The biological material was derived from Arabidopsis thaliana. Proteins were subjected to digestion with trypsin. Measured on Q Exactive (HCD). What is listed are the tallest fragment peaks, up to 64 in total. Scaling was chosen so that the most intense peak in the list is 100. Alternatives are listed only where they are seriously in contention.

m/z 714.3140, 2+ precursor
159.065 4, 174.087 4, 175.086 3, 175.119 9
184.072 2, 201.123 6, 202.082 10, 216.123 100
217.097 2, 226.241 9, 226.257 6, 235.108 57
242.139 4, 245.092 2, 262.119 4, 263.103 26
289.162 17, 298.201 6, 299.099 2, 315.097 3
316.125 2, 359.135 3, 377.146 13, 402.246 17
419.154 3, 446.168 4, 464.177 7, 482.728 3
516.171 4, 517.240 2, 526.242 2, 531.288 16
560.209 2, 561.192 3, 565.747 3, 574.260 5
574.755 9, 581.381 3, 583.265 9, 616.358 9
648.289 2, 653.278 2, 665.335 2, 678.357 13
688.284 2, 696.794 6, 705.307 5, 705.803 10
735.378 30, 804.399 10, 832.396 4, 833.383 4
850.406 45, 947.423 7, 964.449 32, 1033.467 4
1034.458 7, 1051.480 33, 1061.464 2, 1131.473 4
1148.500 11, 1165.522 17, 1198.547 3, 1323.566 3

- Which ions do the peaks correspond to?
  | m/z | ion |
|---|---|
| 175.119 | y1 |
| 289.162 | y2 |
| 402.246 | y3 |
| 531.288 | y4 |
| 678.357 | y5 |
| 735.378 | y6 |
| 850.406 | y7 |
| 964.449 | y8 |
| 482.728 | y8++ |
| 1051.480 | y9 |
| 526.242 | y9++ |
| 1165.522 | y10 |
| 583.265 | y10++ |
| 263.103 | b2 |
| 377.146 | b3 |
| 464.177 | b4 |
| 832.396 | y7-H2O |
| 833.383 | y7-NH3 |
| 947.423 | y8-NH3 |
| 1033.467 | y9-H2O |
| 1034.458 | y9-NH3 |
| 517.240 | y9-H2O++ |
| 1148.500 | y10-NH3 |
| 574.260 | y10-H2O++ |
| 574.755 | y10-NH3++ |
| 648.289 | y11-NH3++ |
| 245.092 | b2-H2O |
| 359.135 | b3-H2O |
| 446.168 | b4-H2O |
| 560.209 | b5-H2O |
| 561.192 | b5-NH3 |
| 235.108 | a2 |
| 705.307 | precursor-H2O++ |
| 705.803 | precursor-NH3++ |
| 174.087 | internal NS-CO |
| 184.072 | internal NS-H2O |
| 202.082 | internal NS |
| 262.119 | internal FN |
| 316.125 | internal NSN |

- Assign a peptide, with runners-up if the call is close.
    DFNSNN[Deamidated]GFELNR	very high, 99%